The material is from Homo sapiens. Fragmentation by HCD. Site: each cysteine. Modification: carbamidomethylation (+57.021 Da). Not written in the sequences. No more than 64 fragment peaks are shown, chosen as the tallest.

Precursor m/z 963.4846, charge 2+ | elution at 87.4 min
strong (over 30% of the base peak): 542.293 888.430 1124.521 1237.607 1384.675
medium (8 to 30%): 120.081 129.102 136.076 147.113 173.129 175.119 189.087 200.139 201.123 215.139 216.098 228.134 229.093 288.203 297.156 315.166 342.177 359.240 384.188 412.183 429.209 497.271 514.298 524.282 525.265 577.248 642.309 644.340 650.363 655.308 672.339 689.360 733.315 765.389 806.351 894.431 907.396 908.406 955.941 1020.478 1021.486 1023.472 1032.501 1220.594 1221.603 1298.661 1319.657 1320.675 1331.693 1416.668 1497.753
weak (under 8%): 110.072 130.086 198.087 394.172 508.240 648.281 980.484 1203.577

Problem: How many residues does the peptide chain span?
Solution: Its length is 16 residues.

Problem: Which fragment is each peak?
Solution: 175.119 (y1+ +R), 288.203 (y2+ +L), 359.240 (y3+ +A), 650.363 (y5+ +YQ), 765.389 (y6+ +D), 894.431 (y7+ +E), 1023.472 (y8+ +E), 1124.521 (y9+ +T), 1237.607 (y10+ +I), 1384.675 (y11+ +F), 1497.753 (y12+ +L), 201.123 (b2+ +SL), 315.166 (b3+ +N), 429.209 (b4+ +N), 542.293 (b5+ +L), 689.360 (b6+ +F), 297.156 (b3-H2O+), 412.183 (b4-NH3+), 524.282 (b5-H2O+), 525.265 (b5-NH3+), 672.339 (b6-NH3+), 173.129 (a2+), 514.298 (a5+), 200.139 (int(LN-CO)), 215.139 (int(IT)), 228.134 (int(LN)), 229.093 (int(NN)), 342.177 (int(LNN)), 120.081 (F immonium), 136.076 (Y immonium)

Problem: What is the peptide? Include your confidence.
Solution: SLNNLFITEEDYQALR [99%]
Probable second peptide in the scan: STSQSIVSLLTGTAGEDEK, charge 2, m/z 961.98; its peaks: 147.113 (y1+), 189.087 (b2+), 577.248 (y5+), 648.281 (y6+), 806.351 (y8+), 907.396 (y9+), 1020.478 (y10+), 1220.594 (y12+)